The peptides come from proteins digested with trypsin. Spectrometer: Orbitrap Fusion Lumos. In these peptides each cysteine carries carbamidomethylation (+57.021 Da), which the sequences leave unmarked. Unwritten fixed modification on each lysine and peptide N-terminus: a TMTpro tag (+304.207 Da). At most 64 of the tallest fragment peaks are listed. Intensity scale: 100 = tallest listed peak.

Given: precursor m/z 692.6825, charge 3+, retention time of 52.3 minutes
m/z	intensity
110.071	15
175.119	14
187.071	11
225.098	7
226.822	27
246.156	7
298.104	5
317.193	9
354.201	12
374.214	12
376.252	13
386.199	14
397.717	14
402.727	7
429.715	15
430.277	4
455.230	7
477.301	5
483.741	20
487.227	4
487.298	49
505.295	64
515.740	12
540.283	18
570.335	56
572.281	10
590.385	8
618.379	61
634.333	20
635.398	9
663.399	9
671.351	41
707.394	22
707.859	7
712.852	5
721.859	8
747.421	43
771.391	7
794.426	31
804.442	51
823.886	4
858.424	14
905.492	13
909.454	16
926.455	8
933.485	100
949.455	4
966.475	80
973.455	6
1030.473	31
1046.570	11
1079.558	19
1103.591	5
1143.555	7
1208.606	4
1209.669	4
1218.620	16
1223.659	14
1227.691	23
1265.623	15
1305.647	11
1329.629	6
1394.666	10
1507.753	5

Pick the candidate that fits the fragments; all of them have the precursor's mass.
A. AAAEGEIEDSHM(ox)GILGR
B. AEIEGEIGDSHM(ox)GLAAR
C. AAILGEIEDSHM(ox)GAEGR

B

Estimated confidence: 99%
Peaks accounted for: 175.119 (y1); 246.156 (y2); 317.193 (y3); 430.277 (y4); 487.298 (y5); 634.333 (y6); 771.391 (y7); 386.199 (y7++); 858.424 (y8); 429.715 (y8++); 973.455 (y9); 487.227 (y9++); 1030.473 (y10); 515.740 (y10++); 1143.555 (y11); 572.281 (y11++); 1329.629 (y13); 376.252 (b1); 505.295 (b2); 618.379 (b3); 747.421 (b4); 804.442 (b5); 933.485 (b6); 1046.570 (b7); 1103.591 (b8); 1218.620 (b9); 1305.647 (b10); 721.859 (b11++); 823.886 (b13++); 570.335 (y6-CH4SO); 707.394 (y7-CH4SO); 354.201 (y7-CH4SO++); 794.426 (y8-CH4SO); 397.717 (y8-CH4SO++); 909.454 (y9-CH4SO); 455.230 (y9-CH4SO++); 966.475 (y10-CH4SO); 483.741 (y10-CH4SO++); 1079.558 (y11-CH4SO); 540.283 (y11-CH4SO++); 1208.606 (y12-CH4SO); 1265.623 (y13-CH4SO); 1394.666 (y14-CH4SO); 1507.753 (y15-CH4SO); 712.852 (b11-H2O++); 477.301 (a2); 590.385 (a3); 905.492 (a6); 671.351 (parent-CH4SO+++); 187.071 (int EG); 225.098 (int SH); 110.071 (immonium H)